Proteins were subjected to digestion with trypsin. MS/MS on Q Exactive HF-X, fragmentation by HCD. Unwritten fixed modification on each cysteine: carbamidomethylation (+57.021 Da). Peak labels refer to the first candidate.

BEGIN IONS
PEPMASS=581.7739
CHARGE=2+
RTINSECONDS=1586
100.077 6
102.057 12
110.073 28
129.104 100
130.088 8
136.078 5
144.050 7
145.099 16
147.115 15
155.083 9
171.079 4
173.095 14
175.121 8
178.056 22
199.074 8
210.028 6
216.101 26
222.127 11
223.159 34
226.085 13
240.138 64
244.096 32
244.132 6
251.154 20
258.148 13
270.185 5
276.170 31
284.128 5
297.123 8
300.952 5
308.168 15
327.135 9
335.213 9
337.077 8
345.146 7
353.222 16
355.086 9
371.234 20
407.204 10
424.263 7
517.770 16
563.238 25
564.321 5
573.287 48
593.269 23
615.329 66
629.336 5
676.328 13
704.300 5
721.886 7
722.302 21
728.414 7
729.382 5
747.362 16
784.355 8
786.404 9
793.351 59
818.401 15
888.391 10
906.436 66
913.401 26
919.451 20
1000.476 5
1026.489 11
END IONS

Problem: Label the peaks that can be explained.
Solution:
m/z 563.24: y5
m/z 676.33: y6 +I
m/z 747.36: y7 +A
m/z 818.40: y8 +A
m/z 919.45: y9 +T
m/z 244.10: b2 +NE
m/z 345.15: b3 +T
m/z 226.09: b2-H2O
m/z 327.14: b3-H2O
m/z 216.10: a2
m/z 102.06: E immonium

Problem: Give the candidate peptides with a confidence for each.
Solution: NETAAIKEDGD - near certain

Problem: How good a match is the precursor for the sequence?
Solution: The computed m/z is 581.7648; the error is therefore +15.7 ppm.

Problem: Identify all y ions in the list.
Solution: y5, y6, y7, y8 and y9.

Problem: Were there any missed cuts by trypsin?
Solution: The number of missed sites is 1: after K7.